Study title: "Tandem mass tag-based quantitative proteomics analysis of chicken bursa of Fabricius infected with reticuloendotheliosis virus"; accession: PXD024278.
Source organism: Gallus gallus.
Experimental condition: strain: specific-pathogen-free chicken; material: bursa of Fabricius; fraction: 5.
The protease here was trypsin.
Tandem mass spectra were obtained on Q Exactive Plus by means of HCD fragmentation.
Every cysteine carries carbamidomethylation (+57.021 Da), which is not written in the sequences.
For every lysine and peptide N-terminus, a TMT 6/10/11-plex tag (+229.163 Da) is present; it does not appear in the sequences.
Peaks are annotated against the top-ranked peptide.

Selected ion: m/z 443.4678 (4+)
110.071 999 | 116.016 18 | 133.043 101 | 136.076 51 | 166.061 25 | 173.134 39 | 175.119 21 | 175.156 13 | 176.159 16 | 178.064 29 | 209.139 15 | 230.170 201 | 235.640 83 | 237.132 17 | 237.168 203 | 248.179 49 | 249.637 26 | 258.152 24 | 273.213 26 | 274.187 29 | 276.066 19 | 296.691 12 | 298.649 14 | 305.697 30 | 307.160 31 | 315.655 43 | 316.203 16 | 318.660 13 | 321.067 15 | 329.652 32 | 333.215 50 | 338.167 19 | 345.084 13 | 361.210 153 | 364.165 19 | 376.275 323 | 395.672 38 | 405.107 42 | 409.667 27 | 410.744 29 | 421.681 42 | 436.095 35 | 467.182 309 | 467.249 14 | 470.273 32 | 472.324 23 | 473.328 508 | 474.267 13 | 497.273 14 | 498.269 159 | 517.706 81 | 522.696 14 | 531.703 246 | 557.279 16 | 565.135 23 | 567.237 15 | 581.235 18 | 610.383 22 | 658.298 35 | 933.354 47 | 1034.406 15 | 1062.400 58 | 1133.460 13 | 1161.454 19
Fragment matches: y1 = 376.275, y2 = 473.328, y2²⁺ = 237.168, y3 = 610.383, y3²⁺ = 305.697, y7²⁺ = 557.279, b1 = 361.210, b2 = 498.269, b2²⁺ = 249.637, b3 = 658.298, b3²⁺ = 329.652, b4²⁺ = 409.667, b5 = 933.354, b5²⁺ = 467.182, b6 = 1062.400, b6²⁺ = 531.703, b7 = 1161.454, b7²⁺ = 581.235, y5-H2O²⁺ = 410.744, b6-H2O²⁺ = 522.696, a1 = 333.215, a2 = 470.273, a6 = 1034.406, internal VH-CO = 209.139, internal VH = 237.132, internal CD = 276.066, internal CC = 321.067, internal CDE = 405.107, internal CCD = 436.095, internal CCDE = 565.135, imm(H) = 110.071, imm(C(cam)) = 133.043, tag ion = 230.170
Top hit: MHCCDEVHPK
Est. probability: 99%
Competing matches: none in contention
Elemental formula: C68[13C]8H121N19[15N]2O21S3 | Calculated mass: 1769.8417 Da | Mass error: +0.2 ppm | Intensity explained: 82% | Cleavages seen: 9 of 9 | Residues the ladder does not order: none